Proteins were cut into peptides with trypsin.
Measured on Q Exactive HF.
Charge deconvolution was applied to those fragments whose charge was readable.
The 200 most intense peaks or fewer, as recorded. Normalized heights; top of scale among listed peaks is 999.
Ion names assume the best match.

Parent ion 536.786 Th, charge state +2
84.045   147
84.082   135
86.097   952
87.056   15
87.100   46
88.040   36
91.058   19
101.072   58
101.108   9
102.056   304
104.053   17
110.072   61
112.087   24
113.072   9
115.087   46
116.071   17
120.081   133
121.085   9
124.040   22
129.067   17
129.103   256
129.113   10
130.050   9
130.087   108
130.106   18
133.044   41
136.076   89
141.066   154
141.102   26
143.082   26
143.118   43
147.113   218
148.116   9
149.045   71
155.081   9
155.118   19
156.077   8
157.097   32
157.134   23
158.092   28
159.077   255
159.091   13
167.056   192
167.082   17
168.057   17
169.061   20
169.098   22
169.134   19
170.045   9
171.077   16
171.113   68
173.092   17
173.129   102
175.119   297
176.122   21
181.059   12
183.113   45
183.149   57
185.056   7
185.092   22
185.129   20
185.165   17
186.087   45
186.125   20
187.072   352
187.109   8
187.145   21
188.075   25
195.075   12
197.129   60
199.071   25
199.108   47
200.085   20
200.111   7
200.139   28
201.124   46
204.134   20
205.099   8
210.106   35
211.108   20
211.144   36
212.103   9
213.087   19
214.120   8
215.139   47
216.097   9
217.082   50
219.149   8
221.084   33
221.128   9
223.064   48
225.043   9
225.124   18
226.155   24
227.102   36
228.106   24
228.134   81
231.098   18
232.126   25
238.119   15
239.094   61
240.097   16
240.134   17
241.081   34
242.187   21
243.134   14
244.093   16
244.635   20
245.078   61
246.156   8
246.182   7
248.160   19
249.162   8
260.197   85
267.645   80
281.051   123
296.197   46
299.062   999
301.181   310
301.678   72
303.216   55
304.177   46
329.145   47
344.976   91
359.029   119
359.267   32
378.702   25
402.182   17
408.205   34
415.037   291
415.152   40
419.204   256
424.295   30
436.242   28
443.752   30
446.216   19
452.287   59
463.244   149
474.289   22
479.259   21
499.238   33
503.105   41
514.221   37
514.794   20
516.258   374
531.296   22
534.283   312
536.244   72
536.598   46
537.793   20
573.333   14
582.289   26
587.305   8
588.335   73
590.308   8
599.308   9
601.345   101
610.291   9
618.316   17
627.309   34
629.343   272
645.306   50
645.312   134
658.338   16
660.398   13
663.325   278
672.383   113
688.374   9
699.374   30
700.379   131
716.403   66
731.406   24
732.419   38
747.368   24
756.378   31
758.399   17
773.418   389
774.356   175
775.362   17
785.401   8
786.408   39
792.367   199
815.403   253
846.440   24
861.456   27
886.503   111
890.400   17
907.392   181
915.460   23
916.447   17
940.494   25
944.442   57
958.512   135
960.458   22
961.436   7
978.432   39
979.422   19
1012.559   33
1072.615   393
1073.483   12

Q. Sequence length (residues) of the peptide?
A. Residue count: 10.

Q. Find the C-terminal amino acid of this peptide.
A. Lysine (K).

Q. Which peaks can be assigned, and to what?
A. y1 +K 147.11, y2 +I 260.20, y3 +V 359.27, y4 +D 474.29, y5 +N 588.34, y6 +Q 716.40, y7 +G 773.42, y8 +L 886.50, y8²⁺ 443.75, b2 +GE 187.07, y1-H2O 129.10, y1-NH3 130.09, y2-H2O 242.19, y6-NH3 699.37, y7-NH3²⁺ 378.70, b2-H2O 169.06, a2 159.08, internal NDV 329.15, imm E-H2O 84.05, imm K-NH3 84.08, imm L/I 86.10, imm N 87.06, imm D 88.04, imm Q 101.07, imm K 101.11, imm E 102.06, imm L/I isotope 87.10, y1 isotope 148.12, b2 isotope 188.08

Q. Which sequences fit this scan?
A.
* GELGQNDVIK	0.99

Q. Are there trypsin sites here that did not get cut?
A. None present.

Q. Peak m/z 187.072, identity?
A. m/z 187.072 is assigned as b2, that is, the first 2 residues (GE), charge 1+.

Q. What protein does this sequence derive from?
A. 2,3-bisphosphoglycerate-independent phosphoglycerate mutase (SMACR_03693, A0A8S9A4J1), residues 94 to 103 (shared; other genes: 1).

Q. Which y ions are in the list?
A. y1, y2, y3, y4, y5, y6, y7 and y8.